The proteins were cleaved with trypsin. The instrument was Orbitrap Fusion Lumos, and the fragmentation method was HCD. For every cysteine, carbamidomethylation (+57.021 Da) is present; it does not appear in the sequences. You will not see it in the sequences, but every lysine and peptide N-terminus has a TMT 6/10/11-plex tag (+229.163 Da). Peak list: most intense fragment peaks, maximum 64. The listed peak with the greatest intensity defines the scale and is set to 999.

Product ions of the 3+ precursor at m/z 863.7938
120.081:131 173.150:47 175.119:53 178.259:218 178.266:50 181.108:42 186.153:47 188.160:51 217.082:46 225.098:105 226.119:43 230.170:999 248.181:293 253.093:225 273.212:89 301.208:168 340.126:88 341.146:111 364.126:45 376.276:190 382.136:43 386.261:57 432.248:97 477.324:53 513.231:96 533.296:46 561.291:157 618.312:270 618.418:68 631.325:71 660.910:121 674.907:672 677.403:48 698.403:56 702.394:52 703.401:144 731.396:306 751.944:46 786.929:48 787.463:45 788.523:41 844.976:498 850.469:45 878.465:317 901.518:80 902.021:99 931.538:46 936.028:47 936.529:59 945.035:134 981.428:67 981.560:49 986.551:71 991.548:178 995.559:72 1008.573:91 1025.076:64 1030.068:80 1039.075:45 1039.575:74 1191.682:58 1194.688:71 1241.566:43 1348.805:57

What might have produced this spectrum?
AMEGIFIKPGADLSTSHDEL, 99%

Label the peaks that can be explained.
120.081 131 Imm-F
173.150 47 unknown
175.119 53 unknown
178.259 218 unknown
178.266 50 unknown
181.108 42 unknown
186.153 47 unknown
188.160 51 unknown
217.082 46 unknown
225.098 105 int(SH)
226.119 43 int(PGA)
230.170 999 tag ion
248.181 293 unknown
253.093 225 int(HD)
273.212 89 a1
301.208 168 b1
340.126 88 int(SHD)
341.146 111 int(PGAD)
364.126 45 int(HDE-H2O)
376.276 190 unknown
382.136 43 int(HDE)
386.261 57 unknown
432.248 97 b2
477.324 53 unknown
513.231 96 y4
533.296 46 a3
561.291 157 b3
618.312 270 b4
618.418 68 int(FIK)
631.325 71 unknown
660.910 121 unknown
674.907 672 b8^2
677.403 48 unknown
698.403 56 unknown
702.394 52 unknown
703.401 144 a5
731.396 306 b5
751.944 46 b10^2
786.929 48 unknown
787.463 45 b11^2
788.523 41 unknown
844.976 498 b12^2
850.469 45 a6
878.465 317 b6
901.518 80 b13^2
902.021 99 b13^2 13C
931.538 46 unknown
936.028 47 b14-H2O^2
936.529 59 b14-NH3^2
945.035 134 b14^2
981.428 67 unknown
981.560 49 unknown
986.551 71 unknown
991.548 178 b7
995.559 72 b15^2
1008.573 91 unknown
1025.076 64 unknown
1030.068 80 b16-H2O^2
1039.075 45 b16^2
1039.575 74 b16^2 13C
1191.682 58 unknown
1194.688 71 unknown
1241.566 43 y12
1348.805 57 b8

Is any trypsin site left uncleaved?
No missed sites.